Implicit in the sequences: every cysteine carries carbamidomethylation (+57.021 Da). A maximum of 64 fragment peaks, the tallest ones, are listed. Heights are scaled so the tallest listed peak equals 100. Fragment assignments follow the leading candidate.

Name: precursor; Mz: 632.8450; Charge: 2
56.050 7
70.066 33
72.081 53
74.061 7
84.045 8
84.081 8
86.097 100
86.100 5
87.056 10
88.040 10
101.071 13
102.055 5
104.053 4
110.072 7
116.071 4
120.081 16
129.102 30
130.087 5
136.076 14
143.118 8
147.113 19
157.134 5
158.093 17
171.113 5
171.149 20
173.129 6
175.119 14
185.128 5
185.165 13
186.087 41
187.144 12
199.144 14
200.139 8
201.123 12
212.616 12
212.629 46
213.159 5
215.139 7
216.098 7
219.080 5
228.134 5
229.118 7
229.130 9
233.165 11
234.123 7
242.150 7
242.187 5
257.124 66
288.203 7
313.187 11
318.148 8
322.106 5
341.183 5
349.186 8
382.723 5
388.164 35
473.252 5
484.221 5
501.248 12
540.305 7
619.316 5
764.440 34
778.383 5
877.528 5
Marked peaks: y1 at 175.119, y2 at 288.203, y6 at 764.440, y6 2+ at 382.723, y7 at 877.528, y9 2+ at 540.305, b2 at 186.087, b3 at 257.124, b4 at 388.164, b5 at 501.248, b5-NH3 at 484.221, a1 at 87.056, a2 at 158.093, a3 at 229.130, a5 at 473.252, imm(P) at 70.066, imm(E-H2O) at 84.045, imm(L/I) at 86.097, imm(E) at 102.055, imm(M) at 104.053, imm(H) at 110.072
Potential peptides:
#1 NAAMLPLHELR (secure)
Chemical formula: C55H93N17O15S | Error: -0.3 ppm | Explained intensity: 48% | Cleavages seen: 6 of 10 | Protein match: Alpha-1,3-mannosyltransferase (CNAG_00721, J9VHJ1) | Position in protein: 249-259 | Species: Cryptococcus neoformans | Residues the ladder does not order: N1-A2, P6-E9

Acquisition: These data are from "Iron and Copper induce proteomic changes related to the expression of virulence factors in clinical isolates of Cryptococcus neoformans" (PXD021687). Species: Cryptococcus neoformans VNI. Sample conditions: strain: clinical isolate 2807 (VNI); material: cytoplasmic protein extract of yeast cells; medium: minimal medium. Protein digestion was performed with trypsin. The mass spectrometer used for acquisition was Q Exactive HF.